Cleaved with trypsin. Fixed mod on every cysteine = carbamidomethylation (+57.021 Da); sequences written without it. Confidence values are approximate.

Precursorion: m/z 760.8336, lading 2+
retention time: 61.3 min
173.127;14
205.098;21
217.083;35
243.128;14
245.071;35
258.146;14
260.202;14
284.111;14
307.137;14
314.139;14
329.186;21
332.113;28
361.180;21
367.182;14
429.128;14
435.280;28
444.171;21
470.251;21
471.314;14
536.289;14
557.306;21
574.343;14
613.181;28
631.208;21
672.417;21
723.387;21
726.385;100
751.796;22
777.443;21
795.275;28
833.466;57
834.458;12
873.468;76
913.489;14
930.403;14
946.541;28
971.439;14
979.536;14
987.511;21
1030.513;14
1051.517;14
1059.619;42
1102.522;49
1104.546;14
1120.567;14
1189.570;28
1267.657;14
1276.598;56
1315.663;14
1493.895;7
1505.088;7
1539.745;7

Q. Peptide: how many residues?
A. 13 residues long.

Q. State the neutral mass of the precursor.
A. Result 1519.653 Da; calc: (m/z − 1.00728) × 2.

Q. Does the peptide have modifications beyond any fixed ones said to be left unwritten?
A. No, there is none to report.

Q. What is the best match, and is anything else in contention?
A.
- DESSDNFGSFFLR 0.99

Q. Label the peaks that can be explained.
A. 217.08 -> a2, 332.11 -> b3, 726.39 -> y6, 795.28 -> b7, 873.47 -> y7, 987.51 -> y8, 1102.52 -> y9, 1189.57 -> y10, 1276.60 -> y11

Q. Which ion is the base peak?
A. Peak at m/z 726.385, assigned y6: the last 6 residues (GSFFLR), charge 1+.

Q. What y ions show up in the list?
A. y6, y7, y8, y9, y10 and y11.

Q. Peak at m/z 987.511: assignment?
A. That's y8 at m/z 987.511, in other words the last 8 residues (NFGSFFLR), charge 1+.